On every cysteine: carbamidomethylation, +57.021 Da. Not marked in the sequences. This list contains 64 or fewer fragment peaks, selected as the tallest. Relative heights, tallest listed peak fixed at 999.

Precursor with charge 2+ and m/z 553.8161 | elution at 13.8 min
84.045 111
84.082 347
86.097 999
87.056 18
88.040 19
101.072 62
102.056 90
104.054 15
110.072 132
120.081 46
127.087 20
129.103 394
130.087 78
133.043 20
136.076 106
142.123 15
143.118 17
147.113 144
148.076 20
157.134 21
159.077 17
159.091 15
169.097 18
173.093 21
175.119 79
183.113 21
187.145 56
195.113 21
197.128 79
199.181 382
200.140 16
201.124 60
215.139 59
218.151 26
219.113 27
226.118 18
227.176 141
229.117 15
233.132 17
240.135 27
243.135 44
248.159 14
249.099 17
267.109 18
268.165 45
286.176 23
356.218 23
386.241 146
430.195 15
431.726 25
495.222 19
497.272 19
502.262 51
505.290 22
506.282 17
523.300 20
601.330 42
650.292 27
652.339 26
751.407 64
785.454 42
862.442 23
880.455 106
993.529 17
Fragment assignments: 147.113 = y_1 +K, 218.151 = y_2 +A, 386.241 = y_4 +PA, 523.300 = y_5 +H, 652.339 = y_6 +E, 751.407 = y_7 +V, 880.455 = y_8 +E, 993.529 = y_9 +L, 497.272 = y_9++, 227.176 = b_2 +LL, 356.218 = b_3 +E, 129.103 = y_1-H2O, 130.087 = y_1-NH3, 200.140 = y_2-H2O, 201.124 = y_2-NH3, 862.442 = y_8-H2O, 431.726 = y_8-H2O++, 199.181 = a_2, 169.097 = int(PA), 215.139 = int(LE-CO), 229.117 = int(EV), 240.135 = int(PAA), 243.135 = int(LE), 249.099 = int(EH-H2O), 267.109 = int(EH), 495.222 = int(EVEH), 84.045 = imm E-H2O, 84.082 = imm K-NH3, 86.097 = imm L/I, 102.056 = imm E, 110.072 = imm H
Putative peptide: LLEVEHPAAK (prob. 99%)
Monoisotopic mass: 1105.6132 Da
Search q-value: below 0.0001
From protein: T-complex protein 1 subunit alpha (Tcp1, P11983)
Protein positions: 64-73
Organism: Mus musculus
Observed mass: 1105.618 Da
Order not shown by the fragments: P7-A8

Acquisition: Organism of origin: Mus musculus. Protease: trypsin. The instrument was Q Exactive.